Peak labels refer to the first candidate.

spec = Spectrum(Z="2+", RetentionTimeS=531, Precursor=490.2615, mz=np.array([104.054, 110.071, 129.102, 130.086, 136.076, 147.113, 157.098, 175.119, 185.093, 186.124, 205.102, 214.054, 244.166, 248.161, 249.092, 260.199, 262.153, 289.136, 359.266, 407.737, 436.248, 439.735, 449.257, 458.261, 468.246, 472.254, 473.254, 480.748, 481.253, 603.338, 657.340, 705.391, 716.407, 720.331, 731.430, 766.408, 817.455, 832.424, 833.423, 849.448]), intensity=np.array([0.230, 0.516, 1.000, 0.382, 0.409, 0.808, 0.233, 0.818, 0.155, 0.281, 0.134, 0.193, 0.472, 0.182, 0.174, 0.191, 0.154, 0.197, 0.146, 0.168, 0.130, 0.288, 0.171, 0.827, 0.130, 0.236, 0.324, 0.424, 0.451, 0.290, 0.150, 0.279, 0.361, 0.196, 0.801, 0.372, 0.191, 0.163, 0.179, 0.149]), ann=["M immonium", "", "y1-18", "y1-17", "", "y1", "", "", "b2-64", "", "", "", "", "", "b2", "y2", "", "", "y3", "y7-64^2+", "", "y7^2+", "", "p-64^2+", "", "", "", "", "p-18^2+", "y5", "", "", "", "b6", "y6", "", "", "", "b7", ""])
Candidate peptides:
1. TM(ox)KEDVLK [near certain]
Modifications: oxidation on M2
Error: +2.9 ppm
Matched intensity: 49%
Bond coverage: 6 of 7
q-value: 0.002
Source protein: Two component transcriptional regulator, winged helix family (Celly_3283, F0RF83)
Residues: 87-94
Order taken from the database: E4-D5

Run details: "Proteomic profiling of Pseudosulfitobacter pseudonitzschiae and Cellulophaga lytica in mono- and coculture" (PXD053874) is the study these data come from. Species in the dataset: Cellulophaga lytica and Pseudosulfitobacter pseudonitzschiae. Sample conditions: material: cells from agar colonies; medium: RMAR agar (1.2% agar). Protease: trypsin. The fragmentation method was HCD, and the measurements were made on Orbitrap Exploris 480.